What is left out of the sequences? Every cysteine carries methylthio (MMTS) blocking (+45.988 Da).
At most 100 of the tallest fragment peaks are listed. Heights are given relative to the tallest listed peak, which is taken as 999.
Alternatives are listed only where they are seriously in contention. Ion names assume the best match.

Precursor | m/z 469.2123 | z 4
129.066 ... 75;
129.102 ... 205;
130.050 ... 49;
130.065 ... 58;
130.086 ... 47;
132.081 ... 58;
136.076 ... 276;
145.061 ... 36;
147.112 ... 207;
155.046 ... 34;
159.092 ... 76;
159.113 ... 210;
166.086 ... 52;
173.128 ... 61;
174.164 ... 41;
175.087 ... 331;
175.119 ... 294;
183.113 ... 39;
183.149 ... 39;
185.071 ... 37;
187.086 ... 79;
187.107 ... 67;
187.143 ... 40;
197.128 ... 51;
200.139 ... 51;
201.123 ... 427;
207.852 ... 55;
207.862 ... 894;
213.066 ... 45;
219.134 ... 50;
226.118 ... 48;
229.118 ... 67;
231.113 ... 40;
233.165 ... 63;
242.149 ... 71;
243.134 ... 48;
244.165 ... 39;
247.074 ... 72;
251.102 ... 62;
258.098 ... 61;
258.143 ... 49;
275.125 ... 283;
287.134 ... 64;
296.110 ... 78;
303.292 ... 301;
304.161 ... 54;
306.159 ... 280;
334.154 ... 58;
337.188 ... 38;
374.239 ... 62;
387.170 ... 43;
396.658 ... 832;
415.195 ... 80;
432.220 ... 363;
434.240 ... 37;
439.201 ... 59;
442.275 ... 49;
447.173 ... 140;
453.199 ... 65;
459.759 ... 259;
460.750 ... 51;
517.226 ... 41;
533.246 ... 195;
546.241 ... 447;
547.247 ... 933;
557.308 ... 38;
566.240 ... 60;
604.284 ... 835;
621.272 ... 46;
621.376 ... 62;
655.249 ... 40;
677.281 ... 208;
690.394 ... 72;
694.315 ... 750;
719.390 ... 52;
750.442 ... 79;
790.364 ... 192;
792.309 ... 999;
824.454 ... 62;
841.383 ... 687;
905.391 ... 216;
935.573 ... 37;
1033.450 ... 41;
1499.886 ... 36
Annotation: 792.309: b7, 547.247: y4, 396.658: b7++, 694.315: y5, 841.383: y6, 546.241: b5, 201.123: DL-CO internal, 432.220: y3, 175.119: y1, 275.125: b2, 905.391: b8, 677.281: b6, 447.173: b4, 415.195: y3-NH3, 247.074: MD internal, 242.149: LQ internal, 229.118: DL internal, 453.199: b8++, 287.134: y2-NH3, 304.161: y2, 1033.450: b9, 517.226: b9++
Proposed peptide: HHGDVMDLQFFDQER (prob. 0.99)
Molecular formula: C81H116N24O26S
Theoretical neutral mass: 1872.8213 Da
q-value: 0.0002

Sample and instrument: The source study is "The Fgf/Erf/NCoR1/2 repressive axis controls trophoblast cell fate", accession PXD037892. The sample was sourced from Mus musculus. Conditions of this sample: strain: TSGFP trophoblast stem cell line; material: trophoblast stem cells; genotype: Tbl1x-3xFlag overexpression; treatment: PD0325901; dose: 3 µM; extract: anti-FLAG co-immunoprecipitation of nuclear extract, on-bead digest; method: Q Exactive HF. The proteins were cleaved with trypsin. Precursor fragmentation: HCD.